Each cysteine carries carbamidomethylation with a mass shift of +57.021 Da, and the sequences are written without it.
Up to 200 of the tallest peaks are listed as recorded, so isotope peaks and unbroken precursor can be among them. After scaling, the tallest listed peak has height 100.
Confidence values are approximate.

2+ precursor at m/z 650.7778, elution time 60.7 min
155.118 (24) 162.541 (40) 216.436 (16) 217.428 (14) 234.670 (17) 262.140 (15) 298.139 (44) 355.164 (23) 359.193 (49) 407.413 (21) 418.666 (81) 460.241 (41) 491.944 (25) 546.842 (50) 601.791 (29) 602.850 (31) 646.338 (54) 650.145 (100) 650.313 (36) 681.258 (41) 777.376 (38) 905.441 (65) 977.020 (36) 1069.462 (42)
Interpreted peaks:
262.140: y2
298.139: b3-H3PO4
355.164: b4-H3PO4
359.193: y3
460.241: y4
601.791: p-H3PO4(2+)
646.338: y6
777.376: y7
905.441: y9
Sequence: S(ph)LDGAMVSTPDK (99%)
PTMs: phosphorylation on S1 | Elemental formula: C50H86N13O23PS | Monoisotopic mass: 1299.5418 Da | Error: -0.6 ppm | Explained intensity: 38% | Precursor neutral mass: 1299.541 Da

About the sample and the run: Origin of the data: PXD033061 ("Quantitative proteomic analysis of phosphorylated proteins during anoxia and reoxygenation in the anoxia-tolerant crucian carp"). Organism of origin: Carassius carassius. The study asks how protein phosphorylation in the brain and liver of the anoxia-tolerant crucian carp changes during anoxia and reoxygenation. Fish were kept 5 days in normoxia, 5 days in anoxia, or 5 days in anoxia followed by 1 day of reoxygenation, and phosphopeptides were quantified label-free. This deposit holds only brain runs. Enzymatic digestion was performed using trypsin. Data were collected on Q Exactive.